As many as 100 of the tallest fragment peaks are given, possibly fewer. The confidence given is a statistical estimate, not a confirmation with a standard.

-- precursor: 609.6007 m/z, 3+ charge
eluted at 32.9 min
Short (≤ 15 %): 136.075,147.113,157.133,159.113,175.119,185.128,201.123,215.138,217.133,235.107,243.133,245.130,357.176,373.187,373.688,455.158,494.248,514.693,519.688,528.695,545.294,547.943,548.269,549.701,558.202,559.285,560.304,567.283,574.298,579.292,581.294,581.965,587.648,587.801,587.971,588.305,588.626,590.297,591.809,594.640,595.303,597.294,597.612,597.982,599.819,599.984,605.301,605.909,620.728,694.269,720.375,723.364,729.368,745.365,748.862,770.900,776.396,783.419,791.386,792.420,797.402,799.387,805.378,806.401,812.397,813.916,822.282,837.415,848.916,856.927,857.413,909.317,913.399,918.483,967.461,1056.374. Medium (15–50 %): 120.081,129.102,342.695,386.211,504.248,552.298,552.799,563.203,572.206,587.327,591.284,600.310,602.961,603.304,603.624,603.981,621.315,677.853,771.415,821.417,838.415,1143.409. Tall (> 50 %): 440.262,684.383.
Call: GC[+57.0215]C[+57.0215]RGC[+57.0215]ASFSPFPAPR [confident]
Modified residues: carbamidomethylation on C2, carbamidomethylation on C3 and carbamidomethylation on C6 | Elemental formula: C76H115N25O22S3 | Calculated mass: 1825.7811 Da | Precursor mass error: -0.4 ppm | Explained intensity: 37% | Stretches of unproven order: G1-C2, C3-A7, P13-P15
Assignments:
y1	175.119
y4	440.262
y5	587.327
y6	684.383
y6++	342.695
y7	771.415
y7++	386.211
y8	918.483
y14++	805.378
b7	822.282
b8	909.317
b8++	455.158
b9	1056.374
b9++	528.695
b10	1143.409
b10++	572.206
b11++	620.728
b12++	694.269
y9-H2O++	494.248
b9-H2O++	519.688
b10-H2O++	563.203
Imm-F	120.081

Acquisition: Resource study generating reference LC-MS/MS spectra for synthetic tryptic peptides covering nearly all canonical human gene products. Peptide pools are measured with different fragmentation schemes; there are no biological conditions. Recorded for this sample: run type: standard. Fragmentation mode: HCD. Source: synthetic peptides.